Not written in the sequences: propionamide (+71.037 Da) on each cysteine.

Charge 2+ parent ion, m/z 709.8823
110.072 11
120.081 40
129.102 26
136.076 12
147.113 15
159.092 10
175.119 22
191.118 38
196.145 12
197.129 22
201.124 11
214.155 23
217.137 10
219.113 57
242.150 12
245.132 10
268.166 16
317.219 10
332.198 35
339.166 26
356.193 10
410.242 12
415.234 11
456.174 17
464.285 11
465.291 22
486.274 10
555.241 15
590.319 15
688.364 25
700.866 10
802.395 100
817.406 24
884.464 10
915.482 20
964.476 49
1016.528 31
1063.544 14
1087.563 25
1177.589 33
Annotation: 120.081: imm F, 129.102: y1-H2O, 147.113: y1, 191.118: a2, 201.124: int VT, 219.113: b2, 332.198: b3, 456.174: int PDDQ, 486.274: b5-H2O, 555.241: int PDDQV, 590.319: y5, 802.395: y7, 915.482: y8, 1016.528: y9, 1087.563: y10
Suggested sequence: AFLATLPDDQVTK
Posterior probability: 0.99
Chemical formula: C64H103N15O21
Mass error: +3.3 ppm
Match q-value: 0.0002
Precursor neutral mass: 1417.750 Da
Order taken from the database: A1-F2, P7-D8, D9-T12
Probably mixed in: QLNVFEGEVVER (2+), giving 175.119: y1, 242.150: b2, 356.193: b3, 688.364: y6, 817.406: y7, 964.476: y8, 1063.544: y9, 1177.589: y10

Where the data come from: Enzyme used for proteolysis: trypsin. Note that the instrument was Q Exactive.